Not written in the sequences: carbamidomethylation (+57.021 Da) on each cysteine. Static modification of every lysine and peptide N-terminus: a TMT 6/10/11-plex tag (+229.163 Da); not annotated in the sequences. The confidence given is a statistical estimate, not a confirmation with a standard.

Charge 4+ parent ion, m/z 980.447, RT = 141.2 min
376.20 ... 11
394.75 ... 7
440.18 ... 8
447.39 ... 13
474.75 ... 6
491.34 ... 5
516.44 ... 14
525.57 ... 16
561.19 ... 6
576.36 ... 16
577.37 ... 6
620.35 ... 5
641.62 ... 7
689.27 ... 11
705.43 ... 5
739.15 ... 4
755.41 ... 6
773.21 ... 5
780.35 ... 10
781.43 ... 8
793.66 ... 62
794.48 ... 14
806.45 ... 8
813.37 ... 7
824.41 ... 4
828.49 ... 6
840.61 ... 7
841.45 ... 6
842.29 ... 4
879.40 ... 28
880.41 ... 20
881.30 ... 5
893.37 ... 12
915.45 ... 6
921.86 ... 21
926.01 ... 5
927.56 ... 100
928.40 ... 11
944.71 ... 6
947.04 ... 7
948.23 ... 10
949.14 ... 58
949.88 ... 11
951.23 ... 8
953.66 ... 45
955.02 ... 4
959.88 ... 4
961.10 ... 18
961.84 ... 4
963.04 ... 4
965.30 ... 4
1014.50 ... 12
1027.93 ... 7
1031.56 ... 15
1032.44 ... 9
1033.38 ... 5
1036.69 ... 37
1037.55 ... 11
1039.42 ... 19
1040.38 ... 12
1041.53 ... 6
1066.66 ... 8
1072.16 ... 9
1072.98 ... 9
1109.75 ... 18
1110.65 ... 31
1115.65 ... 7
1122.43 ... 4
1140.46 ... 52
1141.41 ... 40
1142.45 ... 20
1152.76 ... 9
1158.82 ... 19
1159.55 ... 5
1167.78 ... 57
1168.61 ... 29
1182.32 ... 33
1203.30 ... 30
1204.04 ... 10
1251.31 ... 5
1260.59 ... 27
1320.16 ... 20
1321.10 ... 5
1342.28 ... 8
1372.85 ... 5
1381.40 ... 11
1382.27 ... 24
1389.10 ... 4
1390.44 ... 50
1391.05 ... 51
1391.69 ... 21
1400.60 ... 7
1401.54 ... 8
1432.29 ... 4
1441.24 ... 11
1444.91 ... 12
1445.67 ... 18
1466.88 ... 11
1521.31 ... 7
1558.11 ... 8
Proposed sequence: FNECVCTPYNADFDGDEM[+15.9949]NLHLPQTEEAK
Reliability: 0.99
Modified residues: oxidation on M18
Explained intensity: 41%
Source protein: DNA-directed RNA polymerase III subunit RPC1 (POLR3A, O14802)
Location: 488-516
Identified fragments:
376.20: y1
447.39: y2
576.36: y3
705.43: y4
806.45: y5
1031.56: y7
516.44: y7^2
828.49: y12^2
1036.69: y16^2
1167.78: y18^2
1203.30: y19^2
1390.44: y22^2
927.56: y22^3
961.10: y23^3
491.34: b2
620.35: b3
780.35: b4
879.40: b5
1039.42: b6
1140.46: b7
1400.60: b9
1444.91: b22^2
1122.43: b7-18
1014.50: y7-17 or y24^3
577.37: y3 isotope
880.41: b5 isotope
1032.44: y7 isotope
1040.38: b6 isotope
1141.41: b7 isotope

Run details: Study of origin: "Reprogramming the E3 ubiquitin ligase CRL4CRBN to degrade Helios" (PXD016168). The sample was sourced from Homo sapiens. The sample: run type: fraction series; strain: Jurkat; material: cells; health: T-cell acute lymphoblastic leukemia cell line; time: 4 hours; tmt channels: vehicle (DMSO) x3, ALV1 1 µM, ALV2 1 µM; fraction: 5. Proteins were proteolysed with trypsin. The instrument was Orbitrap Fusion Lumos, and the fragmentation method was CID. Fragment m/z values are accurate only to about 0.5.